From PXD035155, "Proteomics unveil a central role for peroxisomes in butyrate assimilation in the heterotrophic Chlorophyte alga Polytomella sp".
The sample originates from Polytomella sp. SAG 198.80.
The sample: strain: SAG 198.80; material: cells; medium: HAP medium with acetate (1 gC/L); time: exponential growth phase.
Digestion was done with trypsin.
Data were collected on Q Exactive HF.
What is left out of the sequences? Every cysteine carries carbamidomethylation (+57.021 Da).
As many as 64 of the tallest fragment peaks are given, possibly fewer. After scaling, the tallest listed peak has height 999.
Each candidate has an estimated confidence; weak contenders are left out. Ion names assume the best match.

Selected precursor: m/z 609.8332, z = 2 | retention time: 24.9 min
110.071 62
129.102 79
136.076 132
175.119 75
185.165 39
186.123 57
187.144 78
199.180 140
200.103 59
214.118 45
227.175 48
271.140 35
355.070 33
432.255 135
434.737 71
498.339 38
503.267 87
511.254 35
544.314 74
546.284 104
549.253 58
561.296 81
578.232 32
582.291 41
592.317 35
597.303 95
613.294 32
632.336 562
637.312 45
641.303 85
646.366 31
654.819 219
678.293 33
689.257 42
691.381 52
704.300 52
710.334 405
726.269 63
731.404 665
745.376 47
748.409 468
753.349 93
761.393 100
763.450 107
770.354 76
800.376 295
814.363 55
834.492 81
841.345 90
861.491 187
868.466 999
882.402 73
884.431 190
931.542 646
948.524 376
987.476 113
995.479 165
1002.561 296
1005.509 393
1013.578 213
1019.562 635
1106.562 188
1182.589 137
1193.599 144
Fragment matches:
175.119 y1
544.314 y5
691.381 y6
748.409 y7
861.491 y8
948.524 y9
1019.562 y10
200.103 b2
271.140 b3
511.254 b6-NH3
Peptide matches:
* AQASIGFGNVVR: 0.99
Elemental formula: C53H87N17O16
Intensity explained: 20%
Bond coverage: 7 of 11
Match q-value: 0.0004
Measured neutral mass: 1217.652 Da
Order taken from the database: A1-Q2, G8-V11